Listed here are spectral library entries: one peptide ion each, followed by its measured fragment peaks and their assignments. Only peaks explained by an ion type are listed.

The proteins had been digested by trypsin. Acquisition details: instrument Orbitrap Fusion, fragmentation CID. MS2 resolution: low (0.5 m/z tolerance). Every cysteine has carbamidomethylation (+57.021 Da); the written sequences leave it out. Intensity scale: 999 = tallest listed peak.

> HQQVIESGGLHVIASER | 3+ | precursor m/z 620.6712
• 249.09[136] = b2-NH3
• 266.06[179] = b2
• 406.45[245] = y7 2+
• 462.32[376] = y4
• 563.60[461] = y11 2+
• 575.30[999] = y5
• 576.42[396] = y5 isotope
• 594.15[986] = b11 2+
• 606.37[242] = b5
• 627.77[174] = y12 2+
• 643.55[223] = b12 2+
• 674.41[544] = y6
• 675.34[186] = y6 isotope
• 684.52[271] = y13 2+
• 699.95[131] = b13 2+
• 734.38[316] = y14 2+
• 798.43[591] = y15 2+
• 843.69[193] = b16 2+
• 862.05[275] = y16 2+
• 1049.53[273] = b10
Probability: 0.99

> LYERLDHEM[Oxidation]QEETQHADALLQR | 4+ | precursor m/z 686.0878
• 529.28[401] = y4
• 600.45[348] = y5
• 666.29[999] = b10 2+
• 715.47[648] = y6
• 716.42[227] = y6 isotope
• 786.45[650] = y7
• 790.38[211] = b6
• 795.49[153] = b12 2+
• 910.16[413] = b14 2+
• 927.47[204] = b7
Probability: 0.99

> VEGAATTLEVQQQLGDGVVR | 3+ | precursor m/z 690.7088
• 274.24[165] = y2
• 428.19[63] = b5
• 430.35[228] = y4
• 486.54[203] = b10 2+ or y9 2+
• 511.27[86] = b6-H2O
• 529.22[111] = b6
• 541.47[106] = b11-H2O 2+ or y10-H2O 2+
• 545.34[189] = y5
• 546.27[69] = y5 isotope
• 550.44[221] = y10 2+ or b11 2+
• 600.14[139] = y11 2+
• 602.39[999] = y6
• 603.38[342] = y6 isotope
• 612.41[80] = b7-H2O
• 664.48[354] = y12 2+
• 715.45[393] = y7
• 716.43[203] = y7 isotope
• 721.12[117] = y13 2+
• 735.09[566] = b14 2+
• 743.38[262] = b8
• 744.44[86] = b8 isotope
• 763.65[119] = b15 2+
• 771.68[114] = y14 2+
• 822.17[151] = y15 2+
• 843.51[165] = y8
• 844.45[104] = y8 isotope
• 849.68[146] = b17 2+
• 854.40[123] = b9-H2O
• 872.41[192] = b9
• 873.41[135] = b9 isotope
• 899.12[207] = b18 2+
• 912.57[74] = y18-H2O 2+
• 948.85[206] = b19 2+
• 954.57[64] = y9-NH3
• 971.52[258] = y9 or b10
• 1099.51[153] = b11 or y10
Probability: 0.99

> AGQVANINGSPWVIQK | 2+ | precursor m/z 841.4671
• 257.26[87] = b3 or y2-H2O
• 258.13[93] = y2-NH3
• 275.17[87] = y2
• 356.07[74] = b4
• 388.26[299] = y3
• 410.16[93] = b5-NH3
• 427.17[112] = b5
• 487.30[81] = y4
• 524.32[258] = b6-NH3
• 525.29[109] = b6-NH3 isotope
• 637.33[350] = b7-NH3
• 638.29[106] = b7-NH3 isotope
• 654.48[297] = b7
• 713.41[69] = y13 2+
• 768.57[98] = b8 or y14-H2O 2+
• 770.48[628] = y6
• 771.43[201] = y6 isotope
• 857.55[114] = y7
• 895.49[99] = b10-NH3
• 912.42[193] = b10
• 914.53[237] = y8
• 915.38[84] = y8 isotope
• 1028.53[999] = y9
• 1029.64[379] = y9 isotope
• 1124.62[68] = y10-NH3
• 1141.70[252] = y10
• 1142.68[105] = y10 isotope
• 1255.61[338] = y11
• 1256.67[94] = y11 isotope
• 1277.70[122] = b13-NH3
• 1294.61[207] = b13
• 1295.64[104] = b13 isotope
• 1326.78[231] = y12
• 1407.79[163] = b14
• 1408.71[103] = b14 isotope
• 1535.84[94] = b15
Probability: 0.99